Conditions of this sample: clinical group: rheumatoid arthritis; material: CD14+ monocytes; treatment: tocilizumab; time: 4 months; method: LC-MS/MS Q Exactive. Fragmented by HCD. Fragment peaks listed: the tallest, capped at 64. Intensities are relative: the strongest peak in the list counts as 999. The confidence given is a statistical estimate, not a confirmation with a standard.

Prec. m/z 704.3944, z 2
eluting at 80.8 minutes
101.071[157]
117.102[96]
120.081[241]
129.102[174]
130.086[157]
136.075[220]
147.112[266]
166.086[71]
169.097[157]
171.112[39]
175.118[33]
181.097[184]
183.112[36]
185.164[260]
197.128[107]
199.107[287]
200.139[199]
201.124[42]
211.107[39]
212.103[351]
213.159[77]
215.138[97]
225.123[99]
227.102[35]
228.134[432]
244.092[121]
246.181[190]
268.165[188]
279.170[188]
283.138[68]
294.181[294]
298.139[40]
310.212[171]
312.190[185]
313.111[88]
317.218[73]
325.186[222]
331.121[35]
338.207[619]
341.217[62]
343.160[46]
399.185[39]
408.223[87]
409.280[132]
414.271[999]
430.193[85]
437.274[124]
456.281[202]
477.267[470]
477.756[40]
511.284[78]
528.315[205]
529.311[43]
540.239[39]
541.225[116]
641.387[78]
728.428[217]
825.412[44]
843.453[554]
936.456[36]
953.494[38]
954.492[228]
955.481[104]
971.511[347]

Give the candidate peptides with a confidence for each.
[Gln->pyro-Glu]-QLLVQDSLNPAVK
Conf.: near certain
Next best: -

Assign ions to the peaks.
101.071 imm Q, 129.102 y1-18, 130.086 y1-17, 147.112 y1, 169.097 PA internal, 171.112 AV internal, 183.112 SL-18 internal, 185.164 LV-28 internal, 197.128 a2, 200.139 VQ-28 internal, 201.124 SL internal, 212.103 NP internal, 213.159 LV internal, 225.123 b2, 228.134 VQ internal, 244.092 QD internal, 246.181 y2, 268.165 PAV internal, 283.138 NPA internal, 310.212 a3, 313.111 QDS-18 internal, 317.218 y3, 325.186 LNP internal, 331.121 QDS internal, 338.207 b3, 341.217 LVQ internal, 343.160 VQD internal, 409.280 a4, 414.271 y4, 430.193 VQDS internal, 437.274 b4, 511.284 y5-17, 528.315 y5, 728.428 y7, 843.453 y8, 953.494 y9-18, 954.492 y9-17, 971.511 y9

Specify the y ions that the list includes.
y1, y2, y3, y4, y5, y7, y8 and y9.

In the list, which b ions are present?
b2, b3 and b4.